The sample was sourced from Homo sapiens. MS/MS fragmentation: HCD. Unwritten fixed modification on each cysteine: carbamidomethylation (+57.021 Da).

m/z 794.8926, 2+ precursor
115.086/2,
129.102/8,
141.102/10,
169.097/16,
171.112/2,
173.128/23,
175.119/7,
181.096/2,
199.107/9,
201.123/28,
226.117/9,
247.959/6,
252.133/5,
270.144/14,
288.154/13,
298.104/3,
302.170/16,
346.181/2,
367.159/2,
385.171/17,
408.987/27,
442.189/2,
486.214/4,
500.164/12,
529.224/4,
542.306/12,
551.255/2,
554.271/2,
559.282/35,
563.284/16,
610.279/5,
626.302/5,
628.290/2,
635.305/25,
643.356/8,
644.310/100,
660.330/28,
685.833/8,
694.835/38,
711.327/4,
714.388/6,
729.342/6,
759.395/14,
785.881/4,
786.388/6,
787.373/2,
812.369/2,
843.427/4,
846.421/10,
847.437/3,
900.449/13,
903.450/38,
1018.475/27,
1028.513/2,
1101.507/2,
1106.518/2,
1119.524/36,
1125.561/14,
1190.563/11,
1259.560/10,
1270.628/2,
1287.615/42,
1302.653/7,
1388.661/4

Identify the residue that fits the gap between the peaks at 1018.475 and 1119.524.
The two peaks differ by 101.049; this matches threonine (T), residue mass 101.048.

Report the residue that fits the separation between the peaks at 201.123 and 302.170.
Observed 101.047, residue mass 101.048, matched to threonine (T).

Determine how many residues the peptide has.
It has 16 residues.

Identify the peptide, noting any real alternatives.
SITPATDGSVTPATDR [99%]

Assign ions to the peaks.
175.119 -> y1, 559.282 -> y5, 660.330 -> y6, 759.395 -> y7, 903.450 -> y9, 1018.475 -> y10, 1119.524 -> y11, 1190.563 -> y12, 1287.615 -> y13, 644.310 -> y13^2, 1388.661 -> y14, 694.835 -> y14^2, 201.123 -> b2, 302.170 -> b3, 1101.507 -> y11-H2O, 551.255 -> y11-H2O^2, 635.305 -> y13-H2O^2, 685.833 -> y14-H2O^2, 812.369 -> b9-H2O, 173.128 -> a2, 785.881 -> p-H2O^2, 141.102 -> internal-PA-CO, 169.097 -> internal-PA, 171.112 -> internal-TP-CO, 181.096 -> internal-TP-H2O, 199.107 -> internal-TP, 252.133 -> internal-TPA-H2O, 270.144 -> internal-TPA, 288.154 -> internal-SVT, 385.171 -> internal-PATD, 442.189 -> internal-PATDG, 529.224 -> internal-PATDGS, 786.388 -> p-H2O^2+i
Apparently also in the isolation window: SKPDASSISQEEPQGEATPVGNR (3+), giving 346.181 -> y3, 542.306 -> y5, 714.388 -> y7, 843.427 -> y8, 900.449 -> y9, 1028.513 -> y10, 1125.561 -> y11